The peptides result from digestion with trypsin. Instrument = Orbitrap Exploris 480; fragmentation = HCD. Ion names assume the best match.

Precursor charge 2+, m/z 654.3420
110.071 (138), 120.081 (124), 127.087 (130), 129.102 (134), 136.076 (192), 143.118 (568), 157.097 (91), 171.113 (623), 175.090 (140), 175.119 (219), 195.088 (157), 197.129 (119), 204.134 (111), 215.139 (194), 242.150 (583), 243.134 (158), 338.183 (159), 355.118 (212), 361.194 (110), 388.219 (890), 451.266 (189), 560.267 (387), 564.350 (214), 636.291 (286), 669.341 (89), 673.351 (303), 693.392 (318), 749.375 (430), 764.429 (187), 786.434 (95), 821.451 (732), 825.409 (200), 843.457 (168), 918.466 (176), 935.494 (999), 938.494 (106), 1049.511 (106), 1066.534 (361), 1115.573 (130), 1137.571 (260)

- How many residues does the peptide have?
  It has 12 residues.

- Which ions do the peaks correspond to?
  {"y1": 175.119, "y2": 338.183, "y3": 451.266, "y4": 564.350, "y5": 693.392, "y6": 764.429, "y7": 821.451, "y8": 935.494, "y9": 1066.534, "y10": 1137.571, "b2": 171.113, "b3": 242.150, "y8-17": 918.466, "y9-17": 1049.511, "a2": 143.118, "int EI-28": 215.139, "int EI": 243.134, "immonium Y": 136.076}

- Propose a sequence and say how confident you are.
  GLAMNGAEIIYR (prob. 99%)

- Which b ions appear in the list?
  b2 and b3.